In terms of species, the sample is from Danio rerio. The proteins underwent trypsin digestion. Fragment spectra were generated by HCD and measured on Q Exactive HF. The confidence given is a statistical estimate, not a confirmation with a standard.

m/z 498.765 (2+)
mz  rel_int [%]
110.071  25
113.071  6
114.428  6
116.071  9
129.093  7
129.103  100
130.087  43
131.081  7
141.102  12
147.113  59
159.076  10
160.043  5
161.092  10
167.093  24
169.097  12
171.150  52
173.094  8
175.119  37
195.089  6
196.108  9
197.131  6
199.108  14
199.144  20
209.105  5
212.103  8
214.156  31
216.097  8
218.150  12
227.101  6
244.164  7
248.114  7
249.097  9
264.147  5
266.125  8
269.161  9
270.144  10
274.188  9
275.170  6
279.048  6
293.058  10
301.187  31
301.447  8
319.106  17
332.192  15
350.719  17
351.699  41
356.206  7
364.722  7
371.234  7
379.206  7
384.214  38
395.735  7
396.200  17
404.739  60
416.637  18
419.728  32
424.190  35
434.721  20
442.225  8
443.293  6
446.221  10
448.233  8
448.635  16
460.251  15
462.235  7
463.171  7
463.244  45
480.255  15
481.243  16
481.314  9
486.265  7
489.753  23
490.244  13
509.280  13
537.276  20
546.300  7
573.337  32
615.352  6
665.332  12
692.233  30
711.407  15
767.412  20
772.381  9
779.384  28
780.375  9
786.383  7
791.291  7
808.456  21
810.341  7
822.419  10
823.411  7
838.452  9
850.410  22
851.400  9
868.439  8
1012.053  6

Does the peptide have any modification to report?
Yes. Reportable: carbamidomethylation on H4.

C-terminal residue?
K = lysine.

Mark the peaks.
147.113 y1 +K | 218.150 y2 +A | 275.170 y3 +G | 332.192 y4 +G | 460.251 y5 +Q | 573.337 y6 +I | 767.412 y7 +H[Carbamidomethyl] | 384.214 y7 2+ | 838.452 y8 +A | 419.728 y8 2+ | 463.244 y9 2+ +S | 159.076 b2 +AS | 424.190 b4 +AH[Carbamidomethyl] | 537.276 b5 +I | 665.332 b6 +Q | 779.384 b8 +GG | 850.410 b9 +A | 129.103 y1-H2O | 130.087 y1-NH3 | 212.103 b3-H2O | 131.081 a2 | 396.200 a4 | 509.280 a5 | 822.419 a9 | 489.753 precursor-H2O 2+ | 490.244 precursor-NH3 2+ | 379.206 internal-AH[Carbamidomethyl]I | 110.071 Imm-H

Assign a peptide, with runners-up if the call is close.
ASAH[Carbamidomethyl]IQGGAK
P(correct): 0.90

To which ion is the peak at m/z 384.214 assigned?
The m/z 384.214 peak is y7 2+, meaning the last 7 residues (HIQGGAK), charge 2+.

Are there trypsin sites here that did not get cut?
None present.